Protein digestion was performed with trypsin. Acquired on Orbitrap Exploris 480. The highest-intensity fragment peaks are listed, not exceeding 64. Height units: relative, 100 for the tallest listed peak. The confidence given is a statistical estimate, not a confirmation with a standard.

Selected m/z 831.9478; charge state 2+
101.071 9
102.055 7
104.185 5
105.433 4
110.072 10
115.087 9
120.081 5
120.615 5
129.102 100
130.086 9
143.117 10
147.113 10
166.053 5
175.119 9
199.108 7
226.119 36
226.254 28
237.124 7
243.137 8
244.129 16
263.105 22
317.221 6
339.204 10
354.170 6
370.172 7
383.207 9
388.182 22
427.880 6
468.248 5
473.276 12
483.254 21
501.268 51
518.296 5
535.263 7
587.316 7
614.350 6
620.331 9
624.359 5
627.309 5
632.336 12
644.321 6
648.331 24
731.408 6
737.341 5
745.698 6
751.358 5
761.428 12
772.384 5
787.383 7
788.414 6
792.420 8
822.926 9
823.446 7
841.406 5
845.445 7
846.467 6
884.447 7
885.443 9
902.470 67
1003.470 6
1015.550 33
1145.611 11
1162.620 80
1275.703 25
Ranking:
1. SGDKIFIGNVNNSGLK, probability 0.99
Elemental formula: C72H119N21O24
Precursor mass error: +4.4 ppm
Backbone bonds with an ion: 11 of 15
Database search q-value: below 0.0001
Peak identities: {"120.081": "imm(F)", "129.102": "y1-H2O", "130.086": "y1-NH3", "147.113": "y1", "244.129": "internal DK", "317.221": "y3", "370.172": "b4-H2O", "388.182": "b4", "483.254": "b5-H2O", "501.268": "b5", "518.296": "y5", "632.336": "y6", "648.331": "b6", "731.408": "y7", "761.428": "b7", "788.414": "y15++", "822.926": "parent-H2O++", "845.445": "y8", "884.447": "y9-H2O", "885.443": "y9-NH3", "902.470": "y9", "1015.550": "y10", "1145.611": "b11", "1162.620": "y11", "1275.703": "y12"}